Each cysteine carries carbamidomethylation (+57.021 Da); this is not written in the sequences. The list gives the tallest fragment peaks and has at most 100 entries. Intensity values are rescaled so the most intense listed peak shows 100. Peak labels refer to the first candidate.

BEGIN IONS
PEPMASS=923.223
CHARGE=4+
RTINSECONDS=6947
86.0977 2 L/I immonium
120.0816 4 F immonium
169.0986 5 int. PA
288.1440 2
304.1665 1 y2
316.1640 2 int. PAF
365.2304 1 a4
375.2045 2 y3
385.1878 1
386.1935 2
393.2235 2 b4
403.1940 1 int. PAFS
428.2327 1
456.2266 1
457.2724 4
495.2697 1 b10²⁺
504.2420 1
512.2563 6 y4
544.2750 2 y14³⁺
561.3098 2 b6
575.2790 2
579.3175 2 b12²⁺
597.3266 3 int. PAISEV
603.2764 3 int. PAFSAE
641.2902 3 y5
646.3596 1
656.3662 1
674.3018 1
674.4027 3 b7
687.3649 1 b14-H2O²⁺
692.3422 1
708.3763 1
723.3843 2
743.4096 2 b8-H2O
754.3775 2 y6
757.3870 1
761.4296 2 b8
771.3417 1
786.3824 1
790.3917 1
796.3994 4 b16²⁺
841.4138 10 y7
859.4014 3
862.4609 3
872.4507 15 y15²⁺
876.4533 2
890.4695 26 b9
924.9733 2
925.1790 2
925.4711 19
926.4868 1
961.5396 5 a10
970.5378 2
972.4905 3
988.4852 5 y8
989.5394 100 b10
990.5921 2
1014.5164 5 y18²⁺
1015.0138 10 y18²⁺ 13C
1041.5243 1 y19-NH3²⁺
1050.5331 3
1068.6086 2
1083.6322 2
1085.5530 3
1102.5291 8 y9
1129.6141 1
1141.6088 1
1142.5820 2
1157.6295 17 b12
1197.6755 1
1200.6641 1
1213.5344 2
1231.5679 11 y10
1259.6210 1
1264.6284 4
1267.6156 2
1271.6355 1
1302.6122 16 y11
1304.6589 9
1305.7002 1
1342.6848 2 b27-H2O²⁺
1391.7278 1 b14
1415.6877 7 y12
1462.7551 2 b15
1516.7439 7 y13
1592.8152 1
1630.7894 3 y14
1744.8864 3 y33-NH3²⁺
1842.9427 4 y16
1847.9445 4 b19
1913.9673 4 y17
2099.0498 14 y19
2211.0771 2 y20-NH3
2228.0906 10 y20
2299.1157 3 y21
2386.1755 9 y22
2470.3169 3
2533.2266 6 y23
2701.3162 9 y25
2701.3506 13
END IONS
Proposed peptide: LAAHPAISEVPAFSAEANAVLNTLAENFSLEHAER, probability 99%
Mods: none; Formula: C163H253N45O53; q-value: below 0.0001; Neutral mass: 3688.863 Da; Stretches of unproven order: L1-H4, P5-A6, P11-A12, E34-R35

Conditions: Sample origin: Pseudomonas fluorescens. Conditions of this sample: material: cells; medium: BHI broth; time: 24 h growth; extract: whole-cell lysate, tryptic digest. Proteolysis was carried out with trypsin. Mass spectrometer: TripleTOF 6600.